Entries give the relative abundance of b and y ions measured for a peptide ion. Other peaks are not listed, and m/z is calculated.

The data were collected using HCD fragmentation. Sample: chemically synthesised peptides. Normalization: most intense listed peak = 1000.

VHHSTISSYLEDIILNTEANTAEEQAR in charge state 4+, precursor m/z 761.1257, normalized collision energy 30
175.1190: 80 <y1>
237.1346: 40 <b2>
246.1561: 70 <y2>
374.2146: 100 <y3>
381.6983: 30 <b7^2+>
402.6960: 30 <y7^2+>
425.2143: 130 <b8^2+>
503.2572: 240 <y4>
506.7460: 310 <b9^2+>
562.2732: 80 <b5>
563.2880: 270 <b10^2+>
627.8093: 220 <b11^2+>
632.2998: 610 <y5>
667.3026: 20 <y12^2+>
675.3573: 190 <b6>
685.3228: 1000 <b12^2+>
703.3369: 610 <y6>
741.8648: 370 <b13^2+>
762.3893: 40 <b7>
780.3867: 30 <y14^2+>
798.4069: 190 <b14^2+>
804.3846: 310 <y7>
849.4213: 50 <b8>
854.9489: 70 <b15^2+>
894.4421: 30 <y16^2+>
918.4276: 360 <y8>
989.4647: 410 <y9>
1012.4847: 190 <b9>
1118.5072: 140 <y10>
1125.5687: 90 <b10>
1219.5549: 90 <y11>
1333.5979: 110 <y12>
1369.6383: 150 <b12>
1482.7223: 50 <b13>
1595.8064: 30 <b14>

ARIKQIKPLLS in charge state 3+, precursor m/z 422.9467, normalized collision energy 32
106.0499: 570 <y1>
219.1339: 140 <y2>
228.1455: 170 <b2>
235.1659: 40 <b4^2+>
299.1952: 170 <b5^2+>
355.7372: 80 <b6^2+>
419.7847: 350 <b7^2+>
429.2708: 80 <y4>
468.3111: 220 <b8^2+>
469.3245: 480 <b4>
524.8531: 1000 <b9^2+>
557.3657: 60 <y5>
581.3951: 230 <b10^2+>
597.3831: 140 <b5>
670.4498: 30 <y6>
710.4672: 170 <b6>
838.5621: 320 <b7>
935.6149: 20 <b8>

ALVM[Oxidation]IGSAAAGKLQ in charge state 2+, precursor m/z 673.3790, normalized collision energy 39
147.0764: 330 <y1>
185.1284: 1000 <b2>
260.1605: 330 <y2>
284.1969: 820 <b3>
388.2554: 240 <y3>
431.2323: 410 <b4>
445.2769: 440 <y4>
516.3140: 310 <y5>
544.3163: 20 <b5>
587.3511: 160 <y6>
658.3882: 90 <y7>
745.4203: 60 <y8>
802.4418: 260 <y9>
915.5258: 100 <y10>
1062.5612: 30 <y11>

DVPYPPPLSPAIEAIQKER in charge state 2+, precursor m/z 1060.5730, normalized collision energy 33
175.1190: 30 <y1>
215.1026: 20 <b2>
312.1554: 100 <b3>
577.8300: 20 <y10^2+>
621.3461: 30 <y11^2+>
726.4145: 100 <y13^2+>
744.4363: 20 <y6>
774.9409: 430 <y14^2+>
823.4672: 1000 <y15^2+>
873.4789: 20 <y7>
1154.6528: 130 <y10>
1241.6848: 50 <y11>
1451.8217: 90 <y13>
1548.8744: 90 <y14>
1645.9271: 90 <y15>

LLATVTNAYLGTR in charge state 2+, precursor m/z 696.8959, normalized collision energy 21
175.1190: 40 <y1>
227.1754: 520 <b2>
276.1666: 40 <y2>
298.2125: 250 <b3>
333.1881: 270 <y3>
399.2602: 210 <b4>
446.2722: 170 <y4>
497.7694: 30 <y9^2+>
498.3286: 240 <b5>
548.2933: 70 <y10^2+>
583.8118: 370 <y11^2+>
599.3763: 60 <b6>
609.3355: 230 <y5>
640.3539: 100 <y12^2+>
680.3726: 160 <y6>
713.4192: 30 <b7>
784.4564: 60 <b8>
794.4155: 290 <y7>
895.4632: 1000 <y8>
947.5197: 40 <b9>
994.5316: 310 <y9>
1060.6038: 50 <b10>
1095.5793: 340 <y10>
1117.6252: 10 <b11>
1166.6165: 500 <y11>
1279.7004: 10 <y12>

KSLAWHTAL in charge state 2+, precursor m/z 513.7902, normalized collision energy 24
132.1019: 90 <y1>
203.1390: 150 <y2>
216.1343: 90 <b2>
304.1867: 160 <y3>
329.2183: 60 <b3>
362.2005: 250 <b6^2+>
400.2554: 100 <b4>
412.7243: 740 <b7^2+>
441.2456: 250 <y4>
448.2429: 1000 <b8^2+>
586.3348: 130 <b5>
627.3250: 160 <y5>
698.3621: 160 <y6>
723.3937: 390 <b6>
811.4461: 200 <y7>
824.4413: 150 <b7>
898.4781: 660 <y8>

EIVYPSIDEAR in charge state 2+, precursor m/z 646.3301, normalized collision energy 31
175.1190: 30 <y1>
243.1339: 580 <b2>
246.1561: 50 <y2>
342.2024: 180 <b3>
375.1987: 70 <y3>
394.2009: 240 <y7^2+>
475.7325: 80 <y8^2+>
490.2256: 60 <y4>
505.2657: 20 <b4>
603.3097: 50 <y5>
690.3417: 80 <y6>
787.3945: 1000 <y7>
802.4345: 30 <b7>
950.4578: 320 <y8>
1049.5262: 350 <y9>

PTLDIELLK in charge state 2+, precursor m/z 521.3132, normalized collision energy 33
147.1128: 310 <y1>
199.1077: 440 <b2>
260.1969: 200 <y2>
312.1918: 40 <b3>
373.2809: 220 <y3>
427.2187: 270 <b4>
502.3235: 150 <y4>
540.3028: 80 <b5>
615.4076: 260 <y5>
669.3454: 210 <b6>
730.4345: 480 <y6>
782.4294: 130 <b7>
843.5186: 860 <y7>
944.5663: 1000 <y8>

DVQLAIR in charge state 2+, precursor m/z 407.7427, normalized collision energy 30
175.1190: 340 <y1>
215.1026: 200 <b2>
288.2030: 140 <y2>
343.1612: 90 <b3>
359.2401: 420 <y3>
472.3242: 620 <y4>
600.3828: 1000 <y5>